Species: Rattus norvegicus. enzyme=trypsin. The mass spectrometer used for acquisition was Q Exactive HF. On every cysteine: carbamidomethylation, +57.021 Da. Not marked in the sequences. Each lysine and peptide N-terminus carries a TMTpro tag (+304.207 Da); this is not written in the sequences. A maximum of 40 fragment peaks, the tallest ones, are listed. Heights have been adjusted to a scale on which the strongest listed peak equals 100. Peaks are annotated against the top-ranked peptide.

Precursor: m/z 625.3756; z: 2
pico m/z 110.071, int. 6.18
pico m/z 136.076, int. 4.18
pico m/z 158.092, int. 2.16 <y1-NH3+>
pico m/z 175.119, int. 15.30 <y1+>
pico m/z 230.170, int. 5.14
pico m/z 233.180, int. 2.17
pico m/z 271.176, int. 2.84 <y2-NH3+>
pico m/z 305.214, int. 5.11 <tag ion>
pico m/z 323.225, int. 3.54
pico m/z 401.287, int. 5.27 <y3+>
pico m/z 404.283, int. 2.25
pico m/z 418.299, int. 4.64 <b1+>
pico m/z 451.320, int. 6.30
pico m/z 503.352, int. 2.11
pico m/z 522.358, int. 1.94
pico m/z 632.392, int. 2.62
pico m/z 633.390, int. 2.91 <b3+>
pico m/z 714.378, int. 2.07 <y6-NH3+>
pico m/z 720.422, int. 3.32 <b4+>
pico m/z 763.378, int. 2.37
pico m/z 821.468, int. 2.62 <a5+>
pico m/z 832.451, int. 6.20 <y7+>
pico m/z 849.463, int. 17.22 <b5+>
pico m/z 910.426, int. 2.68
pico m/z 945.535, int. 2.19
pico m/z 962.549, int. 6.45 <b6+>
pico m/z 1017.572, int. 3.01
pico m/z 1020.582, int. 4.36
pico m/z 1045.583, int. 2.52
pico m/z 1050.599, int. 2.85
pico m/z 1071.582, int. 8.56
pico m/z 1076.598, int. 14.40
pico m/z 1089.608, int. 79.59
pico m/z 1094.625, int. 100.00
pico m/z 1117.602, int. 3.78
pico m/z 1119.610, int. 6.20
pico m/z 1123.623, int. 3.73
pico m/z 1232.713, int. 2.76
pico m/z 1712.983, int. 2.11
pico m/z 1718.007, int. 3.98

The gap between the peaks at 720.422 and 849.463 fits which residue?
The spacing comes out at 129.041. That corresponds to glutamate (E), residue mass 129.043.

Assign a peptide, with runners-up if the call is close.
LTNSEIIR
Reliability: confident

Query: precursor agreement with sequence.
Theoretical m/z 625.3754; mass error +0.3 ppm.

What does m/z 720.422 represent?
The peak at m/z 720.422 comes from b4+, that is, the first 4 residues (LTNS), charge 1+.